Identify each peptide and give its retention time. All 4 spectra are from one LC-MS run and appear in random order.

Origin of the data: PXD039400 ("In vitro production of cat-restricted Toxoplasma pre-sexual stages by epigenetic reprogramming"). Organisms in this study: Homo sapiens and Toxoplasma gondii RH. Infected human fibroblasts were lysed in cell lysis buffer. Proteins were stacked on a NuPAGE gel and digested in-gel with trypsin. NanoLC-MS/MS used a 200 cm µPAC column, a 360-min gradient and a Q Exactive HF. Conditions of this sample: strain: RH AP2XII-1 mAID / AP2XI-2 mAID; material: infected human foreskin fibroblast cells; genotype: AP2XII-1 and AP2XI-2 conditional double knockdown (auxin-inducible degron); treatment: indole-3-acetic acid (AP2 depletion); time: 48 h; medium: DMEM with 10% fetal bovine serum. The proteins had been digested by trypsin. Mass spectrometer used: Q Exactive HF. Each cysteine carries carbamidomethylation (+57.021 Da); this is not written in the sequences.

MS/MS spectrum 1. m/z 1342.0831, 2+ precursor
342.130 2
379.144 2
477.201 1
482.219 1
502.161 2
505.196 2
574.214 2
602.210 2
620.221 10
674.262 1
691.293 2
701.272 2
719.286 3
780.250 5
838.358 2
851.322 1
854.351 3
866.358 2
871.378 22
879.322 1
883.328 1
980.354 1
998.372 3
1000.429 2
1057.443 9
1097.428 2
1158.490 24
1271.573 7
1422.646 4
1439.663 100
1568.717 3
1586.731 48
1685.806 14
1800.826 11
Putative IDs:
1. FACPEDYDVFPAITGEPYEFCR (prob. 0.99)
Peak labels: 1439.663 = y12; 1586.731 = y13; 1158.490 = y9; 871.378 = y6; 1685.806 = y14; 1800.826 = y15; 620.221 = int PEDYD; 1057.443 = y8; 1271.573 = y10; 1422.646 = y12-NH3; 719.286 = int PEDYDV; 1568.717 = y13-H2O; 854.351 = y6-NH3; 342.130 = int PED; 502.161 = int CPED; 1097.428 = b9; 505.196 = int PEDY; 379.144 = b3; 1000.429 = y7; 482.219 = y3; 883.328 = b7; 980.354 = b8-H2O
Recorded at 245.6 min

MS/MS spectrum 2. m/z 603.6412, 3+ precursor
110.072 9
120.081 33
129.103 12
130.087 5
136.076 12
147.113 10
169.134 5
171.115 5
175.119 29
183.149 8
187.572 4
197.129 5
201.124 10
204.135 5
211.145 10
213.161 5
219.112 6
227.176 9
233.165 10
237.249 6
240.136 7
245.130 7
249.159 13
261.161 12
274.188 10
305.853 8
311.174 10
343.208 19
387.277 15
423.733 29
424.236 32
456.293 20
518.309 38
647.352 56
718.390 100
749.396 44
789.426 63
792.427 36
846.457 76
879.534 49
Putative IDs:
1. LSQICFAAEAAEMIVR (prob. 0.99)
Peak labels: 718.390 = y6; 789.426 = y7; 647.352 = y5; 518.309 = y4; 120.081 = Imm-F; 175.119 = y1; 387.277 = y3; 274.188 = y2; 311.174 = b3-H2O; 201.124 = b2; 245.130 = int MI; 219.112 = int FA; 213.161 = int IV
Recorded at 277.5 min

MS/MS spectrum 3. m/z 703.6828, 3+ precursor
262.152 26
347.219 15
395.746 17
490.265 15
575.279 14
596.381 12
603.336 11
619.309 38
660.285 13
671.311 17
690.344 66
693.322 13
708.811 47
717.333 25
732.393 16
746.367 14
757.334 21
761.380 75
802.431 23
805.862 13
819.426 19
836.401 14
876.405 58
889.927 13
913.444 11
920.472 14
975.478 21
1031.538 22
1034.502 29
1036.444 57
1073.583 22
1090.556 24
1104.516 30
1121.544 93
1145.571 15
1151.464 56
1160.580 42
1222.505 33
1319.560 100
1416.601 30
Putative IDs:
1. KKIEPPPPADCDAAEIDSR (prob. 0.99)
Peak labels: 1319.560 = y12; 761.380 = y7; 690.344 = y6; 876.405 = y8; 1036.444 = y9; 1151.464 = y10; 708.811 = y13 2+; 619.309 = y5; 1222.505 = y11; 1416.601 = y13; 262.152 = y2; 757.334 = y14 2+; 395.746 = b7 2+; 347.219 = b6 2+; 490.265 = y4; 660.285 = y12 2+; 805.862 = y15 2+; 596.381 = b5
Recorded at 51.6 min

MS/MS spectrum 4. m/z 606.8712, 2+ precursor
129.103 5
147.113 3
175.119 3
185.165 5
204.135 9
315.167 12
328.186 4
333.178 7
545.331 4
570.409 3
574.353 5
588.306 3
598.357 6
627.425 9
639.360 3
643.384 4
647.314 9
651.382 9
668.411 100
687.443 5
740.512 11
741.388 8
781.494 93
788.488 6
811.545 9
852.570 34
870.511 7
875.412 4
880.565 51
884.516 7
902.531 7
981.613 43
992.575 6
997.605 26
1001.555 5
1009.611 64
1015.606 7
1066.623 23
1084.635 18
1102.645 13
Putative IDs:
1. RAVLLDLVEGK (prob. 0.99)
Peak labels: 668.411 = b6; 781.494 = b7; 1009.611 = b9; 880.565 = b8; 981.613 = a9; 852.570 = a8; 1066.623 = b10; 315.167 = y3-H2O; 651.382 = b6-NH3; 204.135 = y2; 333.178 = y3; 992.575 = b9-NH3; 598.357 = parent-NH3 2+; 129.103 = y1-H2O; 545.331 = y5; 328.186 = int DLV; 147.113 = y1
Recorded at 152.7 min